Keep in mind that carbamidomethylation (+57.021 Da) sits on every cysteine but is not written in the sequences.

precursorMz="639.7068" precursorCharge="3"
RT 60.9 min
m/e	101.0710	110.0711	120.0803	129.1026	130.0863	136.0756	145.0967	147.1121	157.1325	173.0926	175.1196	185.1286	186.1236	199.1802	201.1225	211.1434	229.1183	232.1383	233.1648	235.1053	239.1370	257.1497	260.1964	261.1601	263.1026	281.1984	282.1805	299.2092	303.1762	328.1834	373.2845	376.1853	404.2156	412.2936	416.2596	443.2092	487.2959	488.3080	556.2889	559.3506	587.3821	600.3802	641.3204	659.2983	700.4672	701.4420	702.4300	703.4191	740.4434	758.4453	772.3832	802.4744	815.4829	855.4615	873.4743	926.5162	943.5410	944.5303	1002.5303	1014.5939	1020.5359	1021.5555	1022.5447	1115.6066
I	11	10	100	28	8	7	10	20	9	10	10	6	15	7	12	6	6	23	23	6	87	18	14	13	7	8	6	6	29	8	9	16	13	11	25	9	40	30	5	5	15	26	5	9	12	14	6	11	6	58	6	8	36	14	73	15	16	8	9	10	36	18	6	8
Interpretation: GKLIFGSVTAQDLVDIIK
Confidence: 99%
Lower-ranked matches: n/a
Error: +0.2 ppm
Bonds covered: 15 of 17
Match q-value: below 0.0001
Measured neutral mass: 1916.099 Da
Order taken from the database: G1-K2, G6-S7
Matched peaks: 101.0710 imm Q | 120.0803 imm F | 129.1026 y1-H2O | 130.0863 y1-NH3 | 147.1121 y1 | 186.1236 b2 | 260.1964 y2 | 281.1984 b3-H2O | 282.1805 b3-NH3 | 299.2092 b3 | 373.2845 y3 | 412.2936 b4 | 488.3080 y4 | 559.3506 b5 | 587.3821 y5 | 700.4672 y6 | 703.4191 b7 | 802.4744 b8 | 815.4829 y7 | 926.5162 y8-NH3 | 943.5410 y8 | 1014.5939 y9

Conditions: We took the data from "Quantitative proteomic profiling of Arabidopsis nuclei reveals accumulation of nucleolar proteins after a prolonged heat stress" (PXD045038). Source organism: Arabidopsis thaliana. Percoll-gradient nuclei isolation from seedlings; nuclear proteins stacked in SDS-PAGE gel, in-gel trypsin digestion; nanoAcquity nanoLC coupled to Q Exactive Plus, data-dependent acquisition, label-free XIC quantification (Proline). Experimental condition: strain: Col-0; material: seedling nuclei; time: 15-day-old seedlings; medium: MS medium with 1% sucrose; extract: nuclear protein extract. The sample was digested using trypsin. Acquisition was done on Q Exactive Plus.